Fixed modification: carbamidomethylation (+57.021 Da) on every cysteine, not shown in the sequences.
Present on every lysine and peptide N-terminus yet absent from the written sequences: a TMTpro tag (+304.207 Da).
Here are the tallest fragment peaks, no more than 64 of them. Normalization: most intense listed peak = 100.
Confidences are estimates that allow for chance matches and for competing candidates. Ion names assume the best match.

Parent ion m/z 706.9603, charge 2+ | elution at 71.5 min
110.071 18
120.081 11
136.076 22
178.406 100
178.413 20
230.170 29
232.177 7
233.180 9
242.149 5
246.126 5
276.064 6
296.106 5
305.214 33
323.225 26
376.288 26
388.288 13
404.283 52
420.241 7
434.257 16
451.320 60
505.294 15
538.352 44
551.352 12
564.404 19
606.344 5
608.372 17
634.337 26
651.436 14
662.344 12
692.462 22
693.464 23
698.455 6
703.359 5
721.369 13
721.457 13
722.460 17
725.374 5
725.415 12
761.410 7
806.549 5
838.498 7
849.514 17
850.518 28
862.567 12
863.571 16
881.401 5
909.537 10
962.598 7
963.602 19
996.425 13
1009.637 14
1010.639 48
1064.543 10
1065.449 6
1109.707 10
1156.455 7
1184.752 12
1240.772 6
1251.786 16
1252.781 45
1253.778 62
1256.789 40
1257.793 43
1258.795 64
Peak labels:
451.320  y1 +K
564.404  y2 +L
692.462  y3 +Q
862.567  y5 +GI
1009.637  y6 +F
404.283  b1 +V
551.352  b2 +F
608.372  b3 +G
721.457  b4 +I
849.514  b5 +Q
962.598  b6 +L
376.288  a1
693.464  a4
120.081  imm. F
305.214  whole tag
Possible identities: {"VFGIQLK": 0.99}
Mods: only the fixed ones
Chemical formula: C55[13C]14H115N11[15N]4O15
Backbone bonds with an ion: 6 of 6
Source protein: Melanoma-associated antigen D2 (MAGED2, Q9UNF1)
Residues: 331-337
Observed mass: 1411.906 Da
Residues whose order the peaks leave open: none

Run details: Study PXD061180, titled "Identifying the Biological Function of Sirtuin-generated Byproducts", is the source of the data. The sample was taken from Homo sapiens. Experimental condition: strain: HCT116; material: cell lysate; extract: soluble fraction after 48-58 °C heat gradient; multiplexed treatments: water control, O-acetyl-ADP-ribose, ADP-ribose, nicotinamide, NAD, AMP (1 mM each). The digestion used trypsin. Measured on Orbitrap Fusion Lumos (HCD).